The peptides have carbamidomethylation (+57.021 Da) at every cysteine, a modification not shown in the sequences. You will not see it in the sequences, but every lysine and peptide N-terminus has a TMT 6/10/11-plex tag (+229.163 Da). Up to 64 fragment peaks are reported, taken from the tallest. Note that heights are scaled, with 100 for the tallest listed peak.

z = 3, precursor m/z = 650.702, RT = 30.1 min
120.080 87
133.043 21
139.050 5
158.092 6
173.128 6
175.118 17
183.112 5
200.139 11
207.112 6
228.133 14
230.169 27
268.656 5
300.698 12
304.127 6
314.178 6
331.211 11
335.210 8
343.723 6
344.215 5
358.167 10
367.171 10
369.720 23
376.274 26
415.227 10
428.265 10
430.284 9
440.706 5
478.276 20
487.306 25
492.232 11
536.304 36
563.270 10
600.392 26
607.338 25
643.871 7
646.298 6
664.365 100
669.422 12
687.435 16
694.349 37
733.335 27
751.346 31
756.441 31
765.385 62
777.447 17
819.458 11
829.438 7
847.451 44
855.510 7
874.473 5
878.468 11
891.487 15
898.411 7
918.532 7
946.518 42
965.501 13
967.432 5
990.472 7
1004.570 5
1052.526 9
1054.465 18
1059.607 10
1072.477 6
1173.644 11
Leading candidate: TVGLSCVLNIGACK - very high, 99%
PTMs: only the fixed ones | Monoisotopic mass: 1949.0844 Da | Matched intensity: 44% | Cleavages seen: 11 of 13 | From protein: Peptidyl-prolyl cis-trans isomerase D (PPID, E1BXG9) | Residues: 270-283 | Taxon: Gallus gallus | Neutral mass: 1949.084 Da | Residues whose order the peaks leave open: T1-V2, S5-C6
Matched peaks: 376.274 -> y1 +K, 536.304 -> y2 +C, 268.656 -> y2²⁺, 607.338 -> y3 +A, 664.365 -> y4 +G, 777.447 -> y5 +I, 891.487 -> y6 +N, 1004.570 -> y7 +L, 430.284 -> b2 +TV, 487.306 -> b3 +G, 600.392 -> b4 +L, 847.451 -> b6 +SC, 946.518 -> b7 +V, 1059.607 -> b8 +L, 1173.644 -> b9 +N, 829.438 -> b6-H2O, 819.458 -> a6, 200.139 -> int LN-CO, 228.133 -> int LN, 133.043 -> C(cam) immonium, 230.169 -> whole tag

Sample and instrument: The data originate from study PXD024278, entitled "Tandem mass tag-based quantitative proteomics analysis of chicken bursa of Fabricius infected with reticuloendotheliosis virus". In terms of species, the sample is from Gallus gallus. Experimental condition: strain: specific-pathogen-free chicken; material: bursa of Fabricius; fraction: 8. The protease here was trypsin. Mass spectrometer: Q Exactive Plus. Fragmentation method: HCD.